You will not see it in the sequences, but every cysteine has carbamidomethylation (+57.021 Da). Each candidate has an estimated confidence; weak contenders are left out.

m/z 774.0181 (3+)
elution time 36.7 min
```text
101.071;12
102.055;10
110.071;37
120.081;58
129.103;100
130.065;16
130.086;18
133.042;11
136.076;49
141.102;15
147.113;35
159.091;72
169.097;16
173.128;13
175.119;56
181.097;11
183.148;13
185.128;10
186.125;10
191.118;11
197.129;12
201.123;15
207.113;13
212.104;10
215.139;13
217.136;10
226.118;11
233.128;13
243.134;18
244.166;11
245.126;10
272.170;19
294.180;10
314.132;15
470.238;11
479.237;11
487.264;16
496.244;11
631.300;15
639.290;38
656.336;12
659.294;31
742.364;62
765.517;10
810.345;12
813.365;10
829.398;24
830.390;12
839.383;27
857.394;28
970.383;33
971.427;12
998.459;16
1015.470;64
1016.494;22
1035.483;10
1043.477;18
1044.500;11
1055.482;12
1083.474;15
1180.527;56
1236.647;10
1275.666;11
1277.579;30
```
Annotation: imm Q (101.071), imm C(cam) (133.042), imm Y (136.076), imm W (159.091), y1 (175.119), y2-17 (245.126), y4-17 (470.238), y4 (487.264), a6 (631.300), y10(2+) (639.290), b6 (659.294), a8 (829.398), b8-18 (839.383), b8 (857.394), y7 (970.383), b9 (1043.477), y8 (1083.474), y9 (1180.527), y10 (1277.579)
Proposed peptide: RSCSPAPTWPPLCCYPQSR
Probability: 99%
Matched intensity: 39%; Bonds covered: 8 of 18; Measured neutral mass: 2319.032 Da; Order not fixed by the main ion series: R1-A6, P7-T8, C13-Y15, P16-S18

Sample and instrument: Recorded for this sample: run type: standard. Peptide fragmentation: HCD. Sample: chemically synthesised peptides.